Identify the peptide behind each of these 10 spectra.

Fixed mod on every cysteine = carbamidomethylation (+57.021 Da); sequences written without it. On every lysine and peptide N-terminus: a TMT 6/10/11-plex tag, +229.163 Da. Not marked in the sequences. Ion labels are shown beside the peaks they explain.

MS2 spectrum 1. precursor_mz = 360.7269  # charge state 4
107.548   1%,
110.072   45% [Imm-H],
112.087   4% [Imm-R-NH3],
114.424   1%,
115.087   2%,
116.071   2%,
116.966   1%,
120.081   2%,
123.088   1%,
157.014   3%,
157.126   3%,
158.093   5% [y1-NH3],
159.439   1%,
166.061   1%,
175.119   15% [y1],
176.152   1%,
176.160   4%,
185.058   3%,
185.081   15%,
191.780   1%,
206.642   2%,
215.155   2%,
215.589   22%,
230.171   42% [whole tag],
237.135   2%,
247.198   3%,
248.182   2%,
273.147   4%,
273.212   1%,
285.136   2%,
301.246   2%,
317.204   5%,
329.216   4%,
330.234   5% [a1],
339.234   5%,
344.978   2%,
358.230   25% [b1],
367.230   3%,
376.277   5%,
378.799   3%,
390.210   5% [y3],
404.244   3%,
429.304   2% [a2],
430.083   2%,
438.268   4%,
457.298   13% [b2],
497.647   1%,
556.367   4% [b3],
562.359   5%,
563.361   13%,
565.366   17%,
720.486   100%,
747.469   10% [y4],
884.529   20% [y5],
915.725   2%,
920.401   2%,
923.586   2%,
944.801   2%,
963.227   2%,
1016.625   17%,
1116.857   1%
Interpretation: QVVHKNTR
Confidence in the match: near certain
Alternatives: none close
Molecular formula: C57[13C]8H112N18[15N]2O16 | Precursor mass error: +0.7 ppm | Matched intensity: 41% | Protein match: Splicing factor ESS-2 homolog (ESS2, Q96DF8) | Observed mass: 1438.878 Da | Order not fixed by the main ion series: N6-T7

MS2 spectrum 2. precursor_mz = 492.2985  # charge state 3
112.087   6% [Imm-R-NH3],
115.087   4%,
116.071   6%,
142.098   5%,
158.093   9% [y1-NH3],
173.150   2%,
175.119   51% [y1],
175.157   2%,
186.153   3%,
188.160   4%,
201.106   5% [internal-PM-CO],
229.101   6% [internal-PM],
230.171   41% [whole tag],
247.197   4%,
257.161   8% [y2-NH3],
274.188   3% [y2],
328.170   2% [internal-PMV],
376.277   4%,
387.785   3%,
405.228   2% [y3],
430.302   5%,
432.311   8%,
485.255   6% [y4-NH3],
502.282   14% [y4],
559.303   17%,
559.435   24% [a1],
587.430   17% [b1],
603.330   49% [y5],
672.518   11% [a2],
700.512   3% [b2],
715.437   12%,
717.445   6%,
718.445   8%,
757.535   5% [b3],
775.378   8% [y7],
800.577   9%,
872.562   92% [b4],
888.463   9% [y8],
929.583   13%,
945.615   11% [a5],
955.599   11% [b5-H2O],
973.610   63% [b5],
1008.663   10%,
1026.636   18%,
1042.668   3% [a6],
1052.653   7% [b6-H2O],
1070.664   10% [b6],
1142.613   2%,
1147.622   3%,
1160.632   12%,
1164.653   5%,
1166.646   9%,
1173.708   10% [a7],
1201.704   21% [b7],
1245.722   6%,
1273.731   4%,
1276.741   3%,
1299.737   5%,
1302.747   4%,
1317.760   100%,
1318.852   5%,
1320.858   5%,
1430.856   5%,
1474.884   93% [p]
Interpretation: KIGDTPMVR
Confidence in the match: near certain
Alternatives: none close
Molecular formula: C59[13C]8H117N15[15N]2O17S | Precursor mass error: -0.4 ppm | Matched intensity: 66% | Protein match: Cystathionine beta-synthase (CBS, P35520) | Observed mass: 1473.874 Da | Order not fixed by the main ion series: none

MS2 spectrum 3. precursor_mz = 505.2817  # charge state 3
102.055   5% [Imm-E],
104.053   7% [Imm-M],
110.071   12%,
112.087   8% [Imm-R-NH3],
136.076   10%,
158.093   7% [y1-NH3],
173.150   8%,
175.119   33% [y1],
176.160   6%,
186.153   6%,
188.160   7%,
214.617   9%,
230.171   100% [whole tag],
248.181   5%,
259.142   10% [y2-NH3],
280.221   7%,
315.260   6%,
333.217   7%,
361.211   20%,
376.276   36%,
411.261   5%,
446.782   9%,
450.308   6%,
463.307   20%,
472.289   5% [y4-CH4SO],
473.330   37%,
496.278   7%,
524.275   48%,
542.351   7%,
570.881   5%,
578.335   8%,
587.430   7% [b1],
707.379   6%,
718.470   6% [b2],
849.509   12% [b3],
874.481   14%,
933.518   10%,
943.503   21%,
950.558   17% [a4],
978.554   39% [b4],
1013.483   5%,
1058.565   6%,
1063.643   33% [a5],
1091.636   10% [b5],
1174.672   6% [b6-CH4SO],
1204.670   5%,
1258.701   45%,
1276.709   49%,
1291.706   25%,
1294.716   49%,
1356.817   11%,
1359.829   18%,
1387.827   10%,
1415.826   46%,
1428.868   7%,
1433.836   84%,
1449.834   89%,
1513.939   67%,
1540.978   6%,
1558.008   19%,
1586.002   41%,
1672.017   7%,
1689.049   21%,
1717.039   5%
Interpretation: KMMEIM(+15.99)TR
Confidence in the match: very likely
Alternatives: none close
Molecular formula: C58[13C]8H118N14[15N]2O17S3 | Precursor mass error: +0.0 ppm | Matched intensity: 24% | Protein match: Small ribosomal subunit protein eS1 (RPS3A, P61247) | Observed mass: 1512.823 Da | Order not fixed by the main ion series: M6-T7

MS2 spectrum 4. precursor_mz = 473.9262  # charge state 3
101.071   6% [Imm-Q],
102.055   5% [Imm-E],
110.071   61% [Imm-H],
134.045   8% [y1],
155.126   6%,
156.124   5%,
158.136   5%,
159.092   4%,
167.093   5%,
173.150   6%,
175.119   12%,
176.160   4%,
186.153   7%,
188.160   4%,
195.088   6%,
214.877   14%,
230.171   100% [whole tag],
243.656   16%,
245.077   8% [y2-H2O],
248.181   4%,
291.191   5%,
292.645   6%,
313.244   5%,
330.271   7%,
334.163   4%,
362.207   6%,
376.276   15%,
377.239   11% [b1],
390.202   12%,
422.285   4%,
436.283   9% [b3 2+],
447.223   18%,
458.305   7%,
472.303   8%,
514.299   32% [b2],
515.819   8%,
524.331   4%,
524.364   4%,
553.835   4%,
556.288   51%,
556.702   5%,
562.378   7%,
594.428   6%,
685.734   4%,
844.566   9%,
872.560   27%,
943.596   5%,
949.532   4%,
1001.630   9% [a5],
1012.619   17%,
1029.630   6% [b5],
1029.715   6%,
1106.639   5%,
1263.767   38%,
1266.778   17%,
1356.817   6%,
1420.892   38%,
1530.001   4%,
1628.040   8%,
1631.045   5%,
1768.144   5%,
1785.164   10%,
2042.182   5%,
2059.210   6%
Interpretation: FHKASQED
Confidence in the match: very likely
Alternatives: none close
Molecular formula: C57[13C]8H100N14[15N]2O19 | Precursor mass error: +0.6 ppm | Matched intensity: 34% | Protein match: Nucleolar protein 56 (NOP56, O00567) | Observed mass: 1418.757 Da | Order not fixed by the main ion series: A4-S5, Q6-E7

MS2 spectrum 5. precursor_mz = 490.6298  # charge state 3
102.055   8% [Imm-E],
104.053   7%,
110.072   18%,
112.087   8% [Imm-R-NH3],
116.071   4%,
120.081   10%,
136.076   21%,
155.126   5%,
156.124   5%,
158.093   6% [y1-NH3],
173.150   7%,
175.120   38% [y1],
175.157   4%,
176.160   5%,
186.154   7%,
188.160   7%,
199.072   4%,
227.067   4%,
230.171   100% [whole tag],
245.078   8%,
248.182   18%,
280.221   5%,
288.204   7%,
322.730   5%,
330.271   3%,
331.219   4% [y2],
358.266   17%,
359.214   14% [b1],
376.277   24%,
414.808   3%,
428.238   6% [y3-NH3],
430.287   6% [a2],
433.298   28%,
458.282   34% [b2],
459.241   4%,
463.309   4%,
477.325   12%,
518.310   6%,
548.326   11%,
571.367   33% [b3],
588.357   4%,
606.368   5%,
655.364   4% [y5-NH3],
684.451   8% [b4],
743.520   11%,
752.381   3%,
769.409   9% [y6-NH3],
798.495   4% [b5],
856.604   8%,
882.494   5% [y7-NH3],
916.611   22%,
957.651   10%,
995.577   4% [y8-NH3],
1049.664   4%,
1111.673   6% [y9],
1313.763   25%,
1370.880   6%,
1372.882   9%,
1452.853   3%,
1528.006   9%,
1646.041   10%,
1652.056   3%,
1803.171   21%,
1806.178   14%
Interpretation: EVLINNINRR
Confidence in the match: near certain
Alternatives: none close
Molecular formula: C60[13C]4H113N20[15N]O18 | Precursor mass error: -0.1 ppm | Matched intensity: 41% | Protein match: Eukaryotic translation initiation factor 2 subunit 1 (EIF2S1, P05198) | Observed mass: 1468.868 Da | Order not fixed by the main ion series: N6-N8

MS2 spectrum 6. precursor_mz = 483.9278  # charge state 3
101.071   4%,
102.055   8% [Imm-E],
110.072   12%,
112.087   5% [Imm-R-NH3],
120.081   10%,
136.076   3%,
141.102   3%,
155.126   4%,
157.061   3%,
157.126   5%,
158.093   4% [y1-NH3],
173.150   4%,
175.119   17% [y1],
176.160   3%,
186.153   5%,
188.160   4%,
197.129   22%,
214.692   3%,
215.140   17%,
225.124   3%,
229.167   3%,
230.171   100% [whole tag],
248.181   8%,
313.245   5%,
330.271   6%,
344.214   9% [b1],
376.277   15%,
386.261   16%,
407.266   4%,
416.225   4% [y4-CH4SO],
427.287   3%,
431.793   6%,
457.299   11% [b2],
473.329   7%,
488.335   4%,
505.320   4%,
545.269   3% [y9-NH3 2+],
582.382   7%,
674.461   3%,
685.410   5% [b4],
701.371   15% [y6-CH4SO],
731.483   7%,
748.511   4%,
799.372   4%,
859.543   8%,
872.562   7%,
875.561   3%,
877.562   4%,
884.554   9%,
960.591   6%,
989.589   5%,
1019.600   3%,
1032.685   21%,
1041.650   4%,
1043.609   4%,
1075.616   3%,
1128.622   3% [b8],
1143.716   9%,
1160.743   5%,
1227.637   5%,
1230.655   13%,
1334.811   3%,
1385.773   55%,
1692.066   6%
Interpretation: NLIDRETGM(+15.99)R
Confidence in the match: very likely
Alternatives: none close
Molecular formula: C56[13C]4H105N18[15N]O20S | Precursor mass error: +0.5 ppm | Matched intensity: 32% | Protein match: Desmoplakin (DSP, P15924) | Observed mass: 1448.762 Da | Order not fixed by the main ion series: I3-D4, R5-G8

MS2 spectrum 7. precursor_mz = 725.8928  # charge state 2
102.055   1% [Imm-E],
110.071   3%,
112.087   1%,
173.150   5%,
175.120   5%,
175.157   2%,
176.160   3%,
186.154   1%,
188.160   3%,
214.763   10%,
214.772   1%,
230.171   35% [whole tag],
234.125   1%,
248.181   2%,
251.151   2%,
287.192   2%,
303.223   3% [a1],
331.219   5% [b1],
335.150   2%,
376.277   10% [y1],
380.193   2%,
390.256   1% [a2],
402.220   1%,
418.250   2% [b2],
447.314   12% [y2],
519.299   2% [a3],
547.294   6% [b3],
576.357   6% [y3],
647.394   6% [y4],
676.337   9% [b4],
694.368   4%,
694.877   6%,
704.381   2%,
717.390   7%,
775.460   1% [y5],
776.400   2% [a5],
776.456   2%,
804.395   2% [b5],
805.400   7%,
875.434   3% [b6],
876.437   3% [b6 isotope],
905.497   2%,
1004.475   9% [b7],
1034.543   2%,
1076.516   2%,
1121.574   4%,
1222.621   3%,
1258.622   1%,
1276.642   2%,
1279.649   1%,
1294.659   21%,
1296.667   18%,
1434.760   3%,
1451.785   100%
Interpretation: TSEEQAEAK
Confidence in the match: near certain
Alternatives: none close
Molecular formula: C55[13C]8H105N13[15N]2O23 | Precursor mass error: -0.4 ppm | Matched intensity: 34% | Protein match: Geranylgeranyl transferase type-2 subunit alpha (RABGGTA, Q92696) | Observed mass: 1449.771 Da | Order not fixed by the main ion series: none

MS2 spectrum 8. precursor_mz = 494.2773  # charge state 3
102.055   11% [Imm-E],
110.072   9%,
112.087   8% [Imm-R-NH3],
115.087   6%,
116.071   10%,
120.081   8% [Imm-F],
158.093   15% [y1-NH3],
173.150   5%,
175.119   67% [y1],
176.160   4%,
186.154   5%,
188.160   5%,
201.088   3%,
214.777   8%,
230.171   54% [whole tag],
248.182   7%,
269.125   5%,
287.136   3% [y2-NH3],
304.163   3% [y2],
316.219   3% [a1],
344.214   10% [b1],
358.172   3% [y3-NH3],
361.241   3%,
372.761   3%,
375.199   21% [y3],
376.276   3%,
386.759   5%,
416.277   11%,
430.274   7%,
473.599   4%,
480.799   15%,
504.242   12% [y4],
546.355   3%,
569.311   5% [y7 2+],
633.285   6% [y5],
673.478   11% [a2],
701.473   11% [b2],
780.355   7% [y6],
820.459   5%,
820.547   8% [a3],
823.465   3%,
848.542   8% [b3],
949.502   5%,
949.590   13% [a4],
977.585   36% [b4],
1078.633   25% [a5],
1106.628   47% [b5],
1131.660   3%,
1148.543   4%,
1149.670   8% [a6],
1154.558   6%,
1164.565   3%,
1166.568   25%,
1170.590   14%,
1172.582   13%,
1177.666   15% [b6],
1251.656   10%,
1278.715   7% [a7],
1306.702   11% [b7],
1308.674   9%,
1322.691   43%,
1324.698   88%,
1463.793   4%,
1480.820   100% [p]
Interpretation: NKFEEAER
Confidence in the match: near certain
Alternatives: none close
Molecular formula: C59[13C]8H107N15[15N]2O20 | Precursor mass error: +0.9 ppm | Matched intensity: 60% | Protein match: Glucosidase 2 subunit beta (PRKCSH, P14314) | Observed mass: 1479.810 Da | Order not fixed by the main ion series: none

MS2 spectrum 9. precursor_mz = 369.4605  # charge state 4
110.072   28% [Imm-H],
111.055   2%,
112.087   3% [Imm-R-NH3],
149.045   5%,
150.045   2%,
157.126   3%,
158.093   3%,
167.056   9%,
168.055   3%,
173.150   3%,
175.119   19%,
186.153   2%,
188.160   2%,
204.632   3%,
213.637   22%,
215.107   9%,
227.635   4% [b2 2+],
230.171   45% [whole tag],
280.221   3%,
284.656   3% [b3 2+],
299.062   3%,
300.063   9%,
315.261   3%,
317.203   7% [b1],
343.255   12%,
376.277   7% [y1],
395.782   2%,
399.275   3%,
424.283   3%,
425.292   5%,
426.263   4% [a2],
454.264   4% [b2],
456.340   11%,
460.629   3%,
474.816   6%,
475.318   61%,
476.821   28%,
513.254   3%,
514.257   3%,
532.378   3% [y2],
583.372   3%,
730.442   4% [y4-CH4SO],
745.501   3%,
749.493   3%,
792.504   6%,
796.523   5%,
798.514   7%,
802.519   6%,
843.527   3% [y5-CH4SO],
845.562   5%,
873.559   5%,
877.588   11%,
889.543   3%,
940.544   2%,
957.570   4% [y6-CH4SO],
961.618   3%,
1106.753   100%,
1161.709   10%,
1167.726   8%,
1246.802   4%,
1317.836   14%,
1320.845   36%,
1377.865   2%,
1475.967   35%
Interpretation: SHNLM(+15.99)DRK
Confidence in the match: very likely
Alternatives: none close
Molecular formula: C56[13C]8H109N17[15N]2O18S | Precursor mass error: +0.1 ppm | Matched intensity: 19% | Protein match: Zinc finger CCCH-type antiviral protein 1 (ZC3HAV1, Q7Z2W4) | Observed mass: 1473.813 Da | Order not fixed by the main ion series: L4-D6

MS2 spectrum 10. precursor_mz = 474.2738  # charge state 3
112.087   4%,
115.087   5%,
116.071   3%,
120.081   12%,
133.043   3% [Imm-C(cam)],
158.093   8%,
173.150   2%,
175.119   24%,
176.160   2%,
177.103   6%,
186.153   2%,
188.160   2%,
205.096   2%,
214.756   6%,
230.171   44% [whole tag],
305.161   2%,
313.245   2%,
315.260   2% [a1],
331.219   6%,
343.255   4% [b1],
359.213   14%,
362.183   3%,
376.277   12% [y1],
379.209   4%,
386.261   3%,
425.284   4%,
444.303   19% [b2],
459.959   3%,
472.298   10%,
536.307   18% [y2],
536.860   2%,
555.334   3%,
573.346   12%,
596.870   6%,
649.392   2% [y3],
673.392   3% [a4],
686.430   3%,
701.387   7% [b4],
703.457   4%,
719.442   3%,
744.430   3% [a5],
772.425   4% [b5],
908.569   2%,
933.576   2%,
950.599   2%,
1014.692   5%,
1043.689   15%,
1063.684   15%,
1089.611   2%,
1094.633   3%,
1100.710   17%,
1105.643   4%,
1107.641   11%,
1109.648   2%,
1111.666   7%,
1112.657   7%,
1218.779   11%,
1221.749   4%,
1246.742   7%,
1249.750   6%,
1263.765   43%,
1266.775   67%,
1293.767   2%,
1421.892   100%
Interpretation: ITPCALCK
Confidence in the match: very likely
Alternatives: none close
Molecular formula: C56[13C]8H111N13[15N]2O16S2 | Precursor mass error: +0.8 ppm | Matched intensity: 20% | Protein match: Zinc finger MYM-type protein 4 (ZMYM4, Q5VZL5) | Observed mass: 1419.800 Da | Order not fixed by the main ion series: P3-C4

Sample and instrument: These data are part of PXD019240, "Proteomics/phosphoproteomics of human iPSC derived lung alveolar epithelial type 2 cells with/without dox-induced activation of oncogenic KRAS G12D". The sample was sourced from Homo sapiens. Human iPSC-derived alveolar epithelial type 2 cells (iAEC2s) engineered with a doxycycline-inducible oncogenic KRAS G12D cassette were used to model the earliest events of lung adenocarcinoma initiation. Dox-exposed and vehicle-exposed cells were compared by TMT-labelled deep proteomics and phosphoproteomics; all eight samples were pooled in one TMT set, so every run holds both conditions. Proteins were digested with trypsin. Data were collected on Q Exactive HF-X. Note that fragments of known charge are reported as if singly charged.